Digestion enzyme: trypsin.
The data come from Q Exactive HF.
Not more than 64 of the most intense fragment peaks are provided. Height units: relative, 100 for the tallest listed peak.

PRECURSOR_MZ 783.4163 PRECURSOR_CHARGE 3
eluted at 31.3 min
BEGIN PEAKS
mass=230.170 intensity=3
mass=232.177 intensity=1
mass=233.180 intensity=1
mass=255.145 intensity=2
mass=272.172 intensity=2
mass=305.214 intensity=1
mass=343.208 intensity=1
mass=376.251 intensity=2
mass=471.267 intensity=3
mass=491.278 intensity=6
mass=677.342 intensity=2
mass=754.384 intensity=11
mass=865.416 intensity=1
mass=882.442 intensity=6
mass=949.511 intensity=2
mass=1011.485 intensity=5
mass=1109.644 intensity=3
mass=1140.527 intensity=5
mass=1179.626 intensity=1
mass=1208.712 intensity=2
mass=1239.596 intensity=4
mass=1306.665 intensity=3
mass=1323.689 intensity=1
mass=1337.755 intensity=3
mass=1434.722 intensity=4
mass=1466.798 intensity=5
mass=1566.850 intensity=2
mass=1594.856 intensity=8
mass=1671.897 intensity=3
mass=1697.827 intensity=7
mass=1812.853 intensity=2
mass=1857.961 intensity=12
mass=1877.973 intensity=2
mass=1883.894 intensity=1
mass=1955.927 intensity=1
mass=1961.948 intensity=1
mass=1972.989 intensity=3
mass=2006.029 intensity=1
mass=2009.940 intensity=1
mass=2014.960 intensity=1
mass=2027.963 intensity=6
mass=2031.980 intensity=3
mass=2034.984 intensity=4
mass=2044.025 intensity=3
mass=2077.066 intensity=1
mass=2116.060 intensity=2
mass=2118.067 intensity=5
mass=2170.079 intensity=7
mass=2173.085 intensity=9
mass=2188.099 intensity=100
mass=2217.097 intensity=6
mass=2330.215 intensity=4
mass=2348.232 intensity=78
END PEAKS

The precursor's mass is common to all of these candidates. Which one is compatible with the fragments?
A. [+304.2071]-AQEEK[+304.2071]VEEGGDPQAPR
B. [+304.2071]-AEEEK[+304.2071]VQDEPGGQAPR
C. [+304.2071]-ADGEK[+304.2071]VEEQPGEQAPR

Candidate C.

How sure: 0.99
Matched peaks: y2-NH3+ at 255.145, y2+ at 272.172, tag ion at 305.214, y3+ at 343.208, b1+ at 376.251, y4+ at 471.267, b2+ at 491.278, b4+ at 677.342, y7+ at 754.384, y8-NH3+ at 865.416, y8+ at 882.442, y9+ at 1011.485, b5+ at 1109.644, y10+ at 1140.527, b6+ at 1208.712, y11+ at 1239.596, b7+ at 1337.755, b8+ at 1466.798, b9+ at 1594.856, y12+ at 1671.897, y14+ at 1857.961, b12+ at 1877.973, y15+ at 1972.989, b13+ at 2006.029, b14+ at 2077.066, precursor+ at 2348.232